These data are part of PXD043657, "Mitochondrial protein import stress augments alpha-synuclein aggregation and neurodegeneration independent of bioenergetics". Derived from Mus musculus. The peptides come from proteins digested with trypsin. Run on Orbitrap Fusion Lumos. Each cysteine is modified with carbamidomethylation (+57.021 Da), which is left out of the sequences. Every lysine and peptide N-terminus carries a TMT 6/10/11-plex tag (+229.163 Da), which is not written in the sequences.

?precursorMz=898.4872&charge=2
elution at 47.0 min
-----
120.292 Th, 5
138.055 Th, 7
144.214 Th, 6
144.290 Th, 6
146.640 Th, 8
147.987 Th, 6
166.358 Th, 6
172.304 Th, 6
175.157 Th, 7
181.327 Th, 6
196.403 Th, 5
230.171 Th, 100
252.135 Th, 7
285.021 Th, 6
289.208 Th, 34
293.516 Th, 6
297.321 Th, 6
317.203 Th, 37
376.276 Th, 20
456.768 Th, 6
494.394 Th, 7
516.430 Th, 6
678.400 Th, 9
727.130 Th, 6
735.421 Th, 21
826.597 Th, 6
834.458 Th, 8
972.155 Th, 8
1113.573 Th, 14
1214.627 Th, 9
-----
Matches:
* SPPATGSAYGSSQK, 0.90
Cleavages seen: 6 of 13 | From protein: Thyroid hormone receptor-associated protein 3 (Thrap3, Q569Z6) | Observed mass: 1794.960 Da | Order taken from the database: P2-A4, G6-Y9, S11-Q13
Matched peaks: 376.276 y1; 678.400 y4; 735.421 y5; 1113.573 y9; 1214.627 y10; 317.203 b1; 289.208 a1; 230.171 tag ion